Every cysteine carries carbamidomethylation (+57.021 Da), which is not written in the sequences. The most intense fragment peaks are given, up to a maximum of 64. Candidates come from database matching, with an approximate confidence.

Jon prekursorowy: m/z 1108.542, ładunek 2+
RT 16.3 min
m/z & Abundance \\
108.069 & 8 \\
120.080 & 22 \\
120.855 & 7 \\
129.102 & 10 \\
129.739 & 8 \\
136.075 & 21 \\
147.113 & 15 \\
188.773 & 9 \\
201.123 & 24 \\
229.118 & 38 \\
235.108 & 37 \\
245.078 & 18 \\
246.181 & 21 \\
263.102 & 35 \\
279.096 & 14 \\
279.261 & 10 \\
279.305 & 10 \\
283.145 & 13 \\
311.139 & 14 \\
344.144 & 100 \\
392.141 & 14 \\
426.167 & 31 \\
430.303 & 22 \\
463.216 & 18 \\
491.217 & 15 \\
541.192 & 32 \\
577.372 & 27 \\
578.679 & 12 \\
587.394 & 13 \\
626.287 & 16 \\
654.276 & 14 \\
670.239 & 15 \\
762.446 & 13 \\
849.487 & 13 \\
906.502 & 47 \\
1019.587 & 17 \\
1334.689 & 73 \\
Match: VEDFYDIGEELGSGQFAIVK (99%)
Monoisotopic mass: 2215.0685 Da; Explained intensity: 85%; Residues whose order the peaks leave open: V1-E2, D6-I7, G8-E10, G14-Q15, A17-I18
Assignments: {"b3": 344.144, "y13": 1334.689, "y9": 906.502, "b2": 229.118, "internal DF-28": 235.108, "internal DF": 263.102, "internal DFYD": 541.192, "internal DFY": 426.167, "y5": 577.372, "a2": 201.123, "y4": 430.303, "immonium F": 120.080, "y2": 246.181, "immonium Y": 136.075, "internal ED": 245.078, "a4": 463.216, "y10": 1019.587, "y1": 147.113, "b4": 491.217, "internal YD": 279.096, "b5": 654.276, "internal FY": 311.139, "y8": 849.487, "internal FY-28": 283.145, "y7": 762.446, "y1-18": 129.102}

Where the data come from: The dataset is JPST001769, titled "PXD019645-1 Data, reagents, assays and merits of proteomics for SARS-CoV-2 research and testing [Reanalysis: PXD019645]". Proteins were digested with trypsin. Spectrometer: Orbitrap Fusion Lumos.